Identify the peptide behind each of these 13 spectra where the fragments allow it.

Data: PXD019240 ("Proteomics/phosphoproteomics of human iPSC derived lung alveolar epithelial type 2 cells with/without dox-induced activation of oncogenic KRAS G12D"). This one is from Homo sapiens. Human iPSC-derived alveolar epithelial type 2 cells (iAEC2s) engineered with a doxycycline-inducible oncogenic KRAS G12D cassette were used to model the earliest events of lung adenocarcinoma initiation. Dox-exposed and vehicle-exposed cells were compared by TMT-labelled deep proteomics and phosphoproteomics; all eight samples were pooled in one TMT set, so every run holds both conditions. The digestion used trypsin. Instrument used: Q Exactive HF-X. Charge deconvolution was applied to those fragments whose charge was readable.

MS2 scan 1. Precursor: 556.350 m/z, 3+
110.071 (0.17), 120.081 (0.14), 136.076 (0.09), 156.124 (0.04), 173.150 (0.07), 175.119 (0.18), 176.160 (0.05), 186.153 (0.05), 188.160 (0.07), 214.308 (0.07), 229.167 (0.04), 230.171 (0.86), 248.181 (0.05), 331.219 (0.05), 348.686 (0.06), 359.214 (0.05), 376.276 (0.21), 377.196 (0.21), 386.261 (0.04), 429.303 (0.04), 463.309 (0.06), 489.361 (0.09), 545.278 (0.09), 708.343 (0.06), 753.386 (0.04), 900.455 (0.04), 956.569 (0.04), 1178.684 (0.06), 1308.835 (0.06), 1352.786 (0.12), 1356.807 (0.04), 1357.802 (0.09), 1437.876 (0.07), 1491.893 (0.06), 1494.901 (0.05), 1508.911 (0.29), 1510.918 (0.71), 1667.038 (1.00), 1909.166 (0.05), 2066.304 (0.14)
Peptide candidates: {"(tmt)-EGEYIK(tmt)LK(tmt)": "very likely"}
Ion assignments:
110.071 (0.17) ?, 120.081 (0.14) ?, 136.076 (0.09) Y immonium, 156.124 (0.04) ?, 173.150 (0.07) ?, 175.119 (0.18) ?, 176.160 (0.05) ?, 186.153 (0.05) ?, 188.160 (0.07) ?, 214.308 (0.07) ?, 229.167 (0.04) ?, 230.171 (0.86) tag ion, 248.181 (0.05) ?, 331.219 (0.05) a1, 348.686 (0.06) ?, 359.214 (0.05) b1, 376.276 (0.21) y1, 377.196 (0.21) ?, 386.261 (0.04) ?, 429.303 (0.04) ?, 463.309 (0.06) ?, 489.361 (0.09) y2, 545.278 (0.09) b3, 708.343 (0.06) b4, 753.386 (0.04) ?, 900.455 (0.04) ?, 956.569 (0.04) ?, 1178.684 (0.06) b6, 1308.835 (0.06) y7, 1352.786 (0.12) ?, 1356.807 (0.04) ?, 1357.802 (0.09) ?, 1437.876 (0.07) ?, 1491.893 (0.06) ?, 1494.901 (0.05) ?, 1508.911 (0.29) ?, 1510.918 (0.71) ?, 1667.038 (1.00) precursor, 1909.166 (0.05) ?, 2066.304 (0.14) ?

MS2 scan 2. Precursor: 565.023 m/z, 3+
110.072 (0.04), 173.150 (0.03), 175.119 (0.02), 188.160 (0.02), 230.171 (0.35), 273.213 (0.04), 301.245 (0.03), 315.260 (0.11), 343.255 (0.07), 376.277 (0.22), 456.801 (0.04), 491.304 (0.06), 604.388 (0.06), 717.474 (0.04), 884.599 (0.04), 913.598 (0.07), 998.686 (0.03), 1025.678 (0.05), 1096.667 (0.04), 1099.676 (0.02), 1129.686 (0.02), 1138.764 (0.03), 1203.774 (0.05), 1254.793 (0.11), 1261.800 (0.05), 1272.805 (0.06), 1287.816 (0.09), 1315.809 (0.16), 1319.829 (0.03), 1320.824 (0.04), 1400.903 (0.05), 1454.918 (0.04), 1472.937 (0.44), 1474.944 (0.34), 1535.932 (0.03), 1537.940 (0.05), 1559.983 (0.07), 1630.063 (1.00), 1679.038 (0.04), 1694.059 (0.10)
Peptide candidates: {"(tmt)-LM(ox)K(tmt)EILDK(tmt)": "very likely"}
Ion assignments:
110.072 (0.04) ?, 173.150 (0.03) ?, 175.119 (0.02) ?, 188.160 (0.02) ?, 230.171 (0.35) tag ion, 273.213 (0.04) ?, 301.245 (0.03) ?, 315.260 (0.11) a1, 343.255 (0.07) b1, 376.277 (0.22) y1, 456.801 (0.04) ?, 491.304 (0.06) y2, 604.388 (0.06) y3, 717.474 (0.04) y4, 884.599 (0.04) ?, 913.598 (0.07) ?, 998.686 (0.03) ?, 1025.678 (0.05) b5-CH4SO, 1096.667 (0.04) ?, 1099.676 (0.02) ?, 1129.686 (0.02) ?, 1138.764 (0.03) b6-CH4SO, 1203.774 (0.05) y6, 1254.793 (0.11) ?, 1261.800 (0.05) ?, 1272.805 (0.06) ?, 1287.816 (0.09) ?, 1315.809 (0.16) ?, 1319.829 (0.03) ?, 1320.824 (0.04) ?, 1400.903 (0.05) ?, 1454.918 (0.04) ?, 1472.937 (0.44) ?, 1474.944 (0.34) ?, 1535.932 (0.03) ?, 1537.940 (0.05) ?, 1559.983 (0.07) ?, 1630.063 (1.00) ?, 1679.038 (0.04) ?, 1694.059 (0.10) ?

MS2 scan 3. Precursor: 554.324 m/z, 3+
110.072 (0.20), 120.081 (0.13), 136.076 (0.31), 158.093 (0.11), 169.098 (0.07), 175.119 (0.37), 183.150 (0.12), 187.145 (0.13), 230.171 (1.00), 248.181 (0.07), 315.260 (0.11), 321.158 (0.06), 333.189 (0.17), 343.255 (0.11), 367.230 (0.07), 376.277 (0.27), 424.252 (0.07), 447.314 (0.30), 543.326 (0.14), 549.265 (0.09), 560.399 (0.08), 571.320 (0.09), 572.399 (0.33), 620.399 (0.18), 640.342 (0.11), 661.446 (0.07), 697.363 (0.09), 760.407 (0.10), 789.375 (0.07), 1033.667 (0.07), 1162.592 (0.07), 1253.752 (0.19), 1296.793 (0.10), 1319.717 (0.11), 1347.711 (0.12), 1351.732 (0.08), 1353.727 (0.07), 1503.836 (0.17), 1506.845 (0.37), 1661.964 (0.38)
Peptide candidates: {"(tmt)-IFK(tmt)QGYGAYR": "toss-up"}
Ion assignments:
110.072 (0.20) ?, 120.081 (0.13) F immonium, 136.076 (0.31) Y immonium, 158.093 (0.11) y1-NH3, 169.098 (0.07) ?, 175.119 (0.37) y1, 183.150 (0.12) ?, 187.145 (0.13) ?, 230.171 (1.00) tag ion, 248.181 (0.07) ?, 315.260 (0.11) a1, 321.158 (0.06) y2-NH3, 333.189 (0.17) ?, 343.255 (0.11) b1, 367.230 (0.07) ?, 376.277 (0.27) ?, 424.252 (0.07) ?, 447.314 (0.30) ?, 543.326 (0.14) ?, 549.265 (0.09) ?, 560.399 (0.08) ?, 571.320 (0.09) ?, 572.399 (0.33) ?, 620.399 (0.18) ?, 640.342 (0.11) ?, 661.446 (0.07) ?, 697.363 (0.09) ?, 760.407 (0.10) ?, 789.375 (0.07) ?, 1033.667 (0.07) ?, 1162.592 (0.07) ?, 1253.752 (0.19) ?, 1296.793 (0.10) ?, 1319.717 (0.11) ?, 1347.711 (0.12) ?, 1351.732 (0.08) ?, 1353.727 (0.07) ?, 1503.836 (0.17) ?, 1506.845 (0.37) ?, 1661.964 (0.38) ?

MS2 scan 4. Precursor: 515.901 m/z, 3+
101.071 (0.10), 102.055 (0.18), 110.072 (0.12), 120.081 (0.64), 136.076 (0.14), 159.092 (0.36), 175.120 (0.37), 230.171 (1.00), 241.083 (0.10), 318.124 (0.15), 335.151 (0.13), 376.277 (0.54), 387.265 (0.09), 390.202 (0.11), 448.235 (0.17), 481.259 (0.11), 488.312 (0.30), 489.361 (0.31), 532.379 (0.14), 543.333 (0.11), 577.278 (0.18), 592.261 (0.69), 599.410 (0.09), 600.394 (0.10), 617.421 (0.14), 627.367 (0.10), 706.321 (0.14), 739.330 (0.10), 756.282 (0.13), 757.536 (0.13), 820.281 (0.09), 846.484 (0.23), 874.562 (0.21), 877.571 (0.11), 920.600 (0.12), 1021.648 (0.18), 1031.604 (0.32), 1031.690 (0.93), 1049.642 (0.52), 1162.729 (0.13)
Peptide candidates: {"(tmt)-C(cam)SDFTEEIC(cam)R": "near certain"}
Ion assignments:
101.071 (0.10) ?, 102.055 (0.18) E immonium, 110.072 (0.12) ?, 120.081 (0.64) F immonium, 136.076 (0.14) ?, 159.092 (0.36) ?, 175.120 (0.37) y1, 230.171 (1.00) tag ion, 241.083 (0.10) ?, 318.124 (0.15) y2-NH3, 335.151 (0.13) y2, 376.277 (0.54) ?, 387.265 (0.09) ?, 390.202 (0.11) b1, 448.235 (0.17) y3, 481.259 (0.11) ?, 488.312 (0.30) ?, 489.361 (0.31) ?, 532.379 (0.14) ?, 543.333 (0.11) ?, 577.278 (0.18) y4, 592.261 (0.69) b3, 599.410 (0.09) ?, 600.394 (0.10) ?, 617.421 (0.14) ?, 627.367 (0.10) ?, 706.321 (0.14) y5, 739.330 (0.10) b4, 756.282 (0.13) ?, 757.536 (0.13) ?, 820.281 (0.09) ?, 846.484 (0.23) ?, 874.562 (0.21) ?, 877.571 (0.11) ?, 920.600 (0.12) ?, 1021.648 (0.18) ?, 1031.604 (0.32) ?, 1031.690 (0.93) ?, 1049.642 (0.52) ?, 1162.729 (0.13) ?

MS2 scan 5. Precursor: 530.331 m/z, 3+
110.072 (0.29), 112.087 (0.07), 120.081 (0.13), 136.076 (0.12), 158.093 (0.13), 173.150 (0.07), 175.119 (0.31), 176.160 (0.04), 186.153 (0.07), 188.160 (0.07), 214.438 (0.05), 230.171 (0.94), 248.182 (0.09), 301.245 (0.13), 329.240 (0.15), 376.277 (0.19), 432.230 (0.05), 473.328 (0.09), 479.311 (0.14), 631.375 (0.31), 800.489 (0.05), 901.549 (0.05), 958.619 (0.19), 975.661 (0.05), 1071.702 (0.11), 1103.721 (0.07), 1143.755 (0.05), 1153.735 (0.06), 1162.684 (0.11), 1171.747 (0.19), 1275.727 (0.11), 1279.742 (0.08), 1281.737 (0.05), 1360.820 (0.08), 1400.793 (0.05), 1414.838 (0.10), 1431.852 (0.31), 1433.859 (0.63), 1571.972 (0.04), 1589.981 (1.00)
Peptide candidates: {"(tmt)-VVGK(tmt)DLTVSGR": "very likely"}
Ion assignments:
110.072 (0.29) ?, 112.087 (0.07) R-NH3 immonium, 120.081 (0.13) ?, 136.076 (0.12) ?, 158.093 (0.13) y1-NH3, 173.150 (0.07) ?, 175.119 (0.31) y1, 176.160 (0.04) ?, 186.153 (0.07) ?, 188.160 (0.07) ?, 214.438 (0.05) ?, 230.171 (0.94) tag ion, 248.182 (0.09) ?, 301.245 (0.13) a1, 329.240 (0.15) b1, 376.277 (0.19) ?, 432.230 (0.05) ?, 473.328 (0.09) ?, 479.311 (0.14) b5++, 631.375 (0.31) ?, 800.489 (0.05) ?, 901.549 (0.05) ?, 958.619 (0.19) ?, 975.661 (0.05) ?, 1071.702 (0.11) ?, 1103.721 (0.07) ?, 1143.755 (0.05) a7, 1153.735 (0.06) b7-H2O, 1162.684 (0.11) ?, 1171.747 (0.19) b7, 1275.727 (0.11) ?, 1279.742 (0.08) ?, 1281.737 (0.05) ?, 1360.820 (0.08) ?, 1400.793 (0.05) ?, 1414.838 (0.10) ?, 1431.852 (0.31) ?, 1433.859 (0.63) ?, 1571.972 (0.04) ?, 1589.981 (1.00) ?

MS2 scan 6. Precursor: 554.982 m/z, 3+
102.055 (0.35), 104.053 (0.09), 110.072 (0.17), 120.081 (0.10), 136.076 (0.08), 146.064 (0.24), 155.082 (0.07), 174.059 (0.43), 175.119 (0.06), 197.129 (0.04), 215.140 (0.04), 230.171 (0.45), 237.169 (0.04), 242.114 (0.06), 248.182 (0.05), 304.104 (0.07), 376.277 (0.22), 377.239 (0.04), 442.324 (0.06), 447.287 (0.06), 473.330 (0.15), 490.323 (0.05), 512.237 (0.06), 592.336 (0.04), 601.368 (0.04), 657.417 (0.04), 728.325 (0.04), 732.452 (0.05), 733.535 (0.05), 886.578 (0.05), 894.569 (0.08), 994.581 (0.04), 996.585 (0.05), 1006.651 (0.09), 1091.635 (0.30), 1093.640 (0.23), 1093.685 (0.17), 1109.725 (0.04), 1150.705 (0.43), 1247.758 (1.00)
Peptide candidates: {"(ac)-MEIPGSLC(cam)K(tmt)K(tmt)": "near certain"}
Ion assignments:
102.055 (0.35) E immonium, 104.053 (0.09) M immonium, 110.072 (0.17) ?, 120.081 (0.10) ?, 136.076 (0.08) ?, 146.064 (0.24) a1, 155.082 (0.07) int PG, 174.059 (0.43) b1, 175.119 (0.06) ?, 197.129 (0.04) ?, 215.140 (0.04) ?, 230.171 (0.45) tag ion, 237.169 (0.04) ?, 242.114 (0.06) int PGS, 248.182 (0.05) ?, 304.104 (0.07) ?, 376.277 (0.22) y1, 377.239 (0.04) ?, 442.324 (0.06) ?, 447.287 (0.06) y3++, 473.330 (0.15) ?, 490.323 (0.05) ?, 512.237 (0.06) ?, 592.336 (0.04) ?, 601.368 (0.04) ?, 657.417 (0.04) ?, 728.325 (0.04) ?, 732.452 (0.05) ?, 733.535 (0.05) y2, 886.578 (0.05) ?, 894.569 (0.08) ?, 994.581 (0.04) ?, 996.585 (0.05) ?, 1006.651 (0.09) y4, 1091.635 (0.30) ?, 1093.640 (0.23) ?, 1093.685 (0.17) y5, 1109.725 (0.04) ?, 1150.705 (0.43) y6, 1247.758 (1.00) y7

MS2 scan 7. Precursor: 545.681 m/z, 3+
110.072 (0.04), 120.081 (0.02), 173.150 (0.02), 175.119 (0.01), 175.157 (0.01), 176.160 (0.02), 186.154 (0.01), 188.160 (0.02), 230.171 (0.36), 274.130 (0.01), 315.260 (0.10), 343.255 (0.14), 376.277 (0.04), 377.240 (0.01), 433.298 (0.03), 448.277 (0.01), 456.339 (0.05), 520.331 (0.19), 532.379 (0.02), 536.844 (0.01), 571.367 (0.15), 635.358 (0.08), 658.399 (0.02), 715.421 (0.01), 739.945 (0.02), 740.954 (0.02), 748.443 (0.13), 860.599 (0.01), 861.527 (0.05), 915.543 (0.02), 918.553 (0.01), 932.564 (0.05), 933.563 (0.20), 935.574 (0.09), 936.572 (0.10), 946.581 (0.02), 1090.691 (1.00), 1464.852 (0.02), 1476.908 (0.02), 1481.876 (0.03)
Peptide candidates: {"(tmt)-TK(tmt)SLLEEK(tmt)": "toss-up", "(tmt)-LLYAGRAQK(tmt)R via the M+1 peak": "long shot"}
Another sequence also explains some of the peaks.
Ion assignments, taking the likeliest candidate:
110.072 (0.04) ?, 120.081 (0.02) ?, 173.150 (0.02) ?, 175.119 (0.01) ?, 175.157 (0.01) ?, 176.160 (0.02) ?, 186.154 (0.01) ?, 188.160 (0.02) ?, 230.171 (0.36) tag ion, 274.130 (0.01) ?, 315.260 (0.10) ?, 343.255 (0.14) ?, 376.277 (0.04) y1, 377.240 (0.01) ?, 433.298 (0.03) ?, 448.277 (0.01) ?, 456.339 (0.05) ?, 520.331 (0.19) ?, 532.379 (0.02) ?, 536.844 (0.01) ?, 571.367 (0.15) ?, 635.358 (0.08) ?, 658.399 (0.02) ?, 715.421 (0.01) ?, 739.945 (0.02) ?, 740.954 (0.02) ?, 748.443 (0.13) ?, 860.599 (0.01) ?, 861.527 (0.05) ?, 915.543 (0.02) ?, 918.553 (0.01) ?, 932.564 (0.05) ?, 933.563 (0.20) ?, 935.574 (0.09) ?, 936.572 (0.10) ?, 946.581 (0.02) ?, 1090.691 (1.00) ?, 1464.852 (0.02) ?, 1476.908 (0.02) ?, 1481.876 (0.03) ?

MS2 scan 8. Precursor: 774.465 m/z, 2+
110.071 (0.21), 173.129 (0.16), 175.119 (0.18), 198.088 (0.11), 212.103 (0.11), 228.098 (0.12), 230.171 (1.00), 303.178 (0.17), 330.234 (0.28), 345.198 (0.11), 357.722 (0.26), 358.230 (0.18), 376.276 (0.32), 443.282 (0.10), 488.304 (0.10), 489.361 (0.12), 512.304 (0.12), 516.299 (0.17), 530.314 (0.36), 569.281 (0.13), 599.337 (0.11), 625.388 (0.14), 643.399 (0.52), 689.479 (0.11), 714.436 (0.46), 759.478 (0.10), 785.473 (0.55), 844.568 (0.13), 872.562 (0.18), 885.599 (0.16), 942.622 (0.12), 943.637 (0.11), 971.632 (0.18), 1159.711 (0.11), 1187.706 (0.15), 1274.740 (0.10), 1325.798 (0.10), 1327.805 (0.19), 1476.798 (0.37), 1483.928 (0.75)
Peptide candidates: {"(tmt)-QGTM(ox)PVSLLK(tmt)": "near certain"}
Ion assignments:
110.071 (0.21) ?, 173.129 (0.16) ?, 175.119 (0.18) ?, 198.088 (0.11) ?, 212.103 (0.11) ?, 228.098 (0.12) ?, 230.171 (1.00) tag ion, 303.178 (0.17) ?, 330.234 (0.28) a1, 345.198 (0.11) ?, 357.722 (0.26) ?, 358.230 (0.18) b1, 376.276 (0.32) y1, 443.282 (0.10) ?, 488.304 (0.10) a3, 489.361 (0.12) y2, 512.304 (0.12) ?, 516.299 (0.17) b3, 530.314 (0.36) ?, 569.281 (0.13) ?, 599.337 (0.11) b4-CH4SO, 625.388 (0.14) ?, 643.399 (0.52) ?, 689.479 (0.11) y4, 714.436 (0.46) ?, 759.478 (0.10) ?, 785.473 (0.55) ?, 844.568 (0.13) ?, 872.562 (0.18) ?, 885.599 (0.16) y6, 942.622 (0.12) ?, 943.637 (0.11) ?, 971.632 (0.18) ?, 1159.711 (0.11) ?, 1187.706 (0.15) ?, 1274.740 (0.10) ?, 1325.798 (0.10) ?, 1327.805 (0.19) ?, 1476.798 (0.37) ?, 1483.928 (0.75) ?

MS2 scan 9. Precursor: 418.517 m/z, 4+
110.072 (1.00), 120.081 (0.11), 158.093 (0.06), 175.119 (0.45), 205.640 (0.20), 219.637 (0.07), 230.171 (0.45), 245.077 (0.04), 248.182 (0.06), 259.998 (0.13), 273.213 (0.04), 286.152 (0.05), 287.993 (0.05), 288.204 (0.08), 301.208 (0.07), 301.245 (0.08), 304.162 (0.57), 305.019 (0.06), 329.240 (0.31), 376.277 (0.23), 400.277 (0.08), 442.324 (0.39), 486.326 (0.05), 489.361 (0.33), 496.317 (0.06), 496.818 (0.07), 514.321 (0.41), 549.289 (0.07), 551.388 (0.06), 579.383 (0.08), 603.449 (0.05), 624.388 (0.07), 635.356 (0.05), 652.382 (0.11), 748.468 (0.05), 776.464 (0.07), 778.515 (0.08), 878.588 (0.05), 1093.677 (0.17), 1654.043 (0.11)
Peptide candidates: {"(tmt)-VLHTNVVFK(tmt)R": "near certain"}
Ion assignments:
110.072 (1.00) H immonium, 120.081 (0.11) F immonium, 158.093 (0.06) y1-NH3, 175.119 (0.45) y1, 205.640 (0.20) ?, 219.637 (0.07) ?, 230.171 (0.45) tag ion, 245.077 (0.04) ?, 248.182 (0.06) ?, 259.998 (0.13) ?, 273.213 (0.04) ?, 286.152 (0.05) ?, 287.993 (0.05) ?, 288.204 (0.08) ?, 301.208 (0.07) ?, 301.245 (0.08) a1, 304.162 (0.57) ?, 305.019 (0.06) ?, 329.240 (0.31) b1, 376.277 (0.23) ?, 400.277 (0.08) ?, 442.324 (0.39) b2, 486.326 (0.05) ?, 489.361 (0.33) ?, 496.317 (0.06) y6++, 496.818 (0.07) y6++ isotope, 514.321 (0.41) ?, 549.289 (0.07) ?, 551.388 (0.06) a3, 579.383 (0.08) b3, 603.449 (0.05) ?, 624.388 (0.07) ?, 635.356 (0.05) ?, 652.382 (0.11) ?, 748.468 (0.05) ?, 776.464 (0.07) b5-H2O, 778.515 (0.08) y4, 878.588 (0.05) ?, 1093.677 (0.17) ?, 1654.043 (0.11) ?

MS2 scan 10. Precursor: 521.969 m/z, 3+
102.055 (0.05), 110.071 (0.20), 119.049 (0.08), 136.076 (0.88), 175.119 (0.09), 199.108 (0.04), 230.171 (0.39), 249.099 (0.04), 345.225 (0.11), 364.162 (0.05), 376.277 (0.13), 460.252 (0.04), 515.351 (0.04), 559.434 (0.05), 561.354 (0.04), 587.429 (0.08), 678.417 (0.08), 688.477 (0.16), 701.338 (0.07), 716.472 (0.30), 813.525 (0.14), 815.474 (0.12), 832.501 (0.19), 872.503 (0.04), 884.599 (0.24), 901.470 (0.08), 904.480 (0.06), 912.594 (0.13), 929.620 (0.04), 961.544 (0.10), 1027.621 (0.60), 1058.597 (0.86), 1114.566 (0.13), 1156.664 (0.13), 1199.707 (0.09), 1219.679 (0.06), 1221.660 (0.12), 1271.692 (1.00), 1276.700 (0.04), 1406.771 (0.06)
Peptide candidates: {"(tmt)-LK(tmt)MSADDGIR": "very likely"}
Ion assignments:
102.055 (0.05) ?, 110.071 (0.20) ?, 119.049 (0.08) ?, 136.076 (0.88) ?, 175.119 (0.09) y1, 199.108 (0.04) ?, 230.171 (0.39) tag ion, 249.099 (0.04) ?, 345.225 (0.11) y3, 364.162 (0.05) ?, 376.277 (0.13) ?, 460.252 (0.04) y4, 515.351 (0.04) ?, 559.434 (0.05) ?, 561.354 (0.04) ?, 587.429 (0.08) ?, 678.417 (0.08) ?, 688.477 (0.16) ?, 701.338 (0.07) ?, 716.472 (0.30) ?, 813.525 (0.14) ?, 815.474 (0.12) ?, 832.501 (0.19) ?, 872.503 (0.04) ?, 884.599 (0.24) ?, 901.470 (0.08) ?, 904.480 (0.06) ?, 912.594 (0.13) ?, 929.620 (0.04) ?, 961.544 (0.10) ?, 1027.621 (0.60) ?, 1058.597 (0.86) ?, 1114.566 (0.13) ?, 1156.664 (0.13) ?, 1199.707 (0.09) ?, 1219.679 (0.06) b7, 1221.660 (0.12) ?, 1271.692 (1.00) ?, 1276.700 (0.04) b8, 1406.771 (0.06) ?

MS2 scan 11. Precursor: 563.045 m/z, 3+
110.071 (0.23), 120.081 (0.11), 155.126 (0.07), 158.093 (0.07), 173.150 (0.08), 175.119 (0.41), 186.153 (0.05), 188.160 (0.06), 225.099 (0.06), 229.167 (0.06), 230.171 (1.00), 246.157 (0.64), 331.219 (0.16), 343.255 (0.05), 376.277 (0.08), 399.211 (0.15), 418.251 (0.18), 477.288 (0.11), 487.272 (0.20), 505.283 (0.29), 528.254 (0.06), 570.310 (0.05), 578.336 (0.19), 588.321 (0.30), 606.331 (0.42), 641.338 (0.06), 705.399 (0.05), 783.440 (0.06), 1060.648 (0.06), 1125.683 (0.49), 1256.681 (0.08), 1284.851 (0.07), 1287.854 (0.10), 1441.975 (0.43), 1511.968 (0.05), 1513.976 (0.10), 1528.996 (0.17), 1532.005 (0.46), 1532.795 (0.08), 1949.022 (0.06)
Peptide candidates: {"(tmt)-LK(tmt)LGVK(tmt)DAR": "very likely"}
Ion assignments:
110.071 (0.23) ?, 120.081 (0.11) ?, 155.126 (0.07) ?, 158.093 (0.07) y1-NH3, 173.150 (0.08) ?, 175.119 (0.41) y1, 186.153 (0.05) ?, 188.160 (0.06) ?, 225.099 (0.06) ?, 229.167 (0.06) ?, 230.171 (1.00) tag ion, 246.157 (0.64) y2, 331.219 (0.16) ?, 343.255 (0.05) b1, 376.277 (0.08) ?, 399.211 (0.15) ?, 418.251 (0.18) ?, 477.288 (0.11) ?, 487.272 (0.20) ?, 505.283 (0.29) ?, 528.254 (0.06) ?, 570.310 (0.05) ?, 578.336 (0.19) ?, 588.321 (0.30) ?, 606.331 (0.42) ?, 641.338 (0.06) ?, 705.399 (0.05) ?, 783.440 (0.06) ?, 1060.648 (0.06) ?, 1125.683 (0.49) ?, 1256.681 (0.08) ?, 1284.851 (0.07) ?, 1287.854 (0.10) ?, 1441.975 (0.43) b7, 1511.968 (0.05) ?, 1513.976 (0.10) ?, 1528.996 (0.17) ?, 1532.005 (0.46) ?, 1532.795 (0.08) ?, 1949.022 (0.06) ?

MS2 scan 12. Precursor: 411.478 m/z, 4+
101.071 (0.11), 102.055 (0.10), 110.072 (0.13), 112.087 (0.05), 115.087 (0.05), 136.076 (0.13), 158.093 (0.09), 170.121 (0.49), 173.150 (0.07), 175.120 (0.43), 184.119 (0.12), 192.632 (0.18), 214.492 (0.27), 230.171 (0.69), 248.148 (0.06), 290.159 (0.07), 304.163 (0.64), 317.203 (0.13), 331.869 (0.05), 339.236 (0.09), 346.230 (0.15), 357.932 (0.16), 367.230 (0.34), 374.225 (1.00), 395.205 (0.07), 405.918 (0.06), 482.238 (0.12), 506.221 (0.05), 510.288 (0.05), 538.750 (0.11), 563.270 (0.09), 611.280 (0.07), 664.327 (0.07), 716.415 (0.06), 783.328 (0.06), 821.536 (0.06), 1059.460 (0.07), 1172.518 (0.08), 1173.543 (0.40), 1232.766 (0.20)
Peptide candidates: {"(tmt)-HQEGK(tmt)VSDER": "near certain"}
Ion assignments:
101.071 (0.11) Q immonium, 102.055 (0.10) E immonium, 110.072 (0.13) H immonium, 112.087 (0.05) R-NH3 immonium, 115.087 (0.05) ?, 136.076 (0.13) ?, 158.093 (0.09) y1-NH3, 170.121 (0.49) ?, 173.150 (0.07) ?, 175.120 (0.43) y1, 184.119 (0.12) b1++, 192.632 (0.18) ?, 214.492 (0.27) ?, 230.171 (0.69) tag ion, 248.148 (0.06) b2++, 290.159 (0.07) ?, 304.163 (0.64) y2, 317.203 (0.13) ?, 331.869 (0.05) ?, 339.236 (0.09) a1, 346.230 (0.15) ?, 357.932 (0.16) ?, 367.230 (0.34) b1, 374.225 (1.00) ?, 395.205 (0.07) ?, 405.918 (0.06) ?, 482.238 (0.12) ?, 506.221 (0.05) y4, 510.288 (0.05) y7++, 538.750 (0.11) ?, 563.270 (0.09) ?, 611.280 (0.07) ?, 664.327 (0.07) b4-NH3, 716.415 (0.06) ?, 783.328 (0.06) ?, 821.536 (0.06) ?, 1059.460 (0.07) ?, 1172.518 (0.08) ?, 1173.543 (0.40) ?, 1232.766 (0.20) ?

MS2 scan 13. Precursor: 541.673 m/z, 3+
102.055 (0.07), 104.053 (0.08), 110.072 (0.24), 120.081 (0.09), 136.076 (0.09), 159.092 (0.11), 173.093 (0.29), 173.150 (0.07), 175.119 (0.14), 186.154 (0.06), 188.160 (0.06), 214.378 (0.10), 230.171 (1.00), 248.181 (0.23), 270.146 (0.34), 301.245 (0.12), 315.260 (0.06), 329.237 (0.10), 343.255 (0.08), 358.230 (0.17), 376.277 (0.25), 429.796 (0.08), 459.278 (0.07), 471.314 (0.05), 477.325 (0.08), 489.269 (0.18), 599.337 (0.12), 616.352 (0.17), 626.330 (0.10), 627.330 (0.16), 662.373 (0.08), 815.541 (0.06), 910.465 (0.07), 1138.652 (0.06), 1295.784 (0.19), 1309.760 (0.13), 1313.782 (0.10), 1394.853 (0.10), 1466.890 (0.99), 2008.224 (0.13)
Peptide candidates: {"(tmt)-VGFEVEK(tmt)K(tmt)": "very likely"}
Ion assignments:
102.055 (0.07) E immonium, 104.053 (0.08) ?, 110.072 (0.24) ?, 120.081 (0.09) F immonium, 136.076 (0.09) ?, 159.092 (0.11) ?, 173.093 (0.29) ?, 173.150 (0.07) ?, 175.119 (0.14) ?, 186.154 (0.06) ?, 188.160 (0.06) ?, 214.378 (0.10) ?, 230.171 (1.00) tag ion, 248.181 (0.23) ?, 270.146 (0.34) ?, 301.245 (0.12) a1, 315.260 (0.06) ?, 329.237 (0.10) b1, 343.255 (0.08) ?, 358.230 (0.17) ?, 376.277 (0.25) y1, 429.796 (0.08) ?, 459.278 (0.07) ?, 471.314 (0.05) ?, 477.325 (0.08) ?, 489.269 (0.18) ?, 599.337 (0.12) ?, 616.352 (0.17) ?, 626.330 (0.10) ?, 627.330 (0.16) ?, 662.373 (0.08) b4, 815.541 (0.06) ?, 910.465 (0.07) ?, 1138.652 (0.06) ?, 1295.784 (0.19) ?, 1309.760 (0.13) ?, 1313.782 (0.10) ?, 1394.853 (0.10) ?, 1466.890 (0.99) ?, 2008.224 (0.13) ?